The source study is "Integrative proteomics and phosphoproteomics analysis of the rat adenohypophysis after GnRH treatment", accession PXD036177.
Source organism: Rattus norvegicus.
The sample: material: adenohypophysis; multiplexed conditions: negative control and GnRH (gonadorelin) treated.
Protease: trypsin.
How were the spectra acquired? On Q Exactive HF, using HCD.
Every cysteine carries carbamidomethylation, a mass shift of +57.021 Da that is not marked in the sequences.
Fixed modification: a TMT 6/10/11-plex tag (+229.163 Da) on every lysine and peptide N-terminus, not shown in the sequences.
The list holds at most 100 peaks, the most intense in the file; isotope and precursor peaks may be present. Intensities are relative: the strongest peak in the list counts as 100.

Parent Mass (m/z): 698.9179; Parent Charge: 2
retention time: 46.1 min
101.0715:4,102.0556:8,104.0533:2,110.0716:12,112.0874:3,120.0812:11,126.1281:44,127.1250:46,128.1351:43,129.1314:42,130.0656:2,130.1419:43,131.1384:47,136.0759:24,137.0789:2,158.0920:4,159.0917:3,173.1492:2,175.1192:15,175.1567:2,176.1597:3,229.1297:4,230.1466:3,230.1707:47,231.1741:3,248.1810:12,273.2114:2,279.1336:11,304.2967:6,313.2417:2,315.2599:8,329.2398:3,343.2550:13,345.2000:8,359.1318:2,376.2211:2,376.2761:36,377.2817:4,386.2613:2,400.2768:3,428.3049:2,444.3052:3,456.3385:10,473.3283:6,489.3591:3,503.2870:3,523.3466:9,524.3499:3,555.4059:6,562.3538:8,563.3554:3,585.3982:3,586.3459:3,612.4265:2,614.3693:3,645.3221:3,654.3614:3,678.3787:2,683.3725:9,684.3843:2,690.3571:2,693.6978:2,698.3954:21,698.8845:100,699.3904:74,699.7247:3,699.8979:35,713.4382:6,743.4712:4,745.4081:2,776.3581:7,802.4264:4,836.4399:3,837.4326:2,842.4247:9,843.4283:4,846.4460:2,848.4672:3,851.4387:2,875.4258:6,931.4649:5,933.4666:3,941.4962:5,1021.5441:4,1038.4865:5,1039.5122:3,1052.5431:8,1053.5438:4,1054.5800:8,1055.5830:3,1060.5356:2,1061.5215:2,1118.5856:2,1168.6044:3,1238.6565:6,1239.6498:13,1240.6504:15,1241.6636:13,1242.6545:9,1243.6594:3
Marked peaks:
376.2761 → y1
654.3614 → y3
842.4247 → y5
941.4962 → y6
1054.5800 → y7
343.2550 → b1
456.3385 → b2
555.4059 → b3
612.4265 → b4
743.4712 → b5
315.2599 → a1
104.0533 → immonium M
136.0759 → immonium Y
230.1707 → intact tag
126.1281 → tag reporter
127.1250 → tag reporter
128.1351 → tag reporter
129.1314 → tag reporter
130.1419 → tag reporter
131.1384 → tag reporter
137.0789 → immonium Y iso1
231.1741 → intact tag iso1
377.2817 → y1 iso1
843.4283 → y5 iso1
1055.5830 → y7 iso1
Rank 1: ILVGMYDK
Confidence: 0.99
Elemental formula: C59[13C]8H111N11[15N]2O16S; Theoretical neutral mass: 1395.8202 Da; Cleavages seen: 6 of 7; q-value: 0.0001; Precursor neutral mass: 1395.821 Da; Order taken from the database: Y6-D7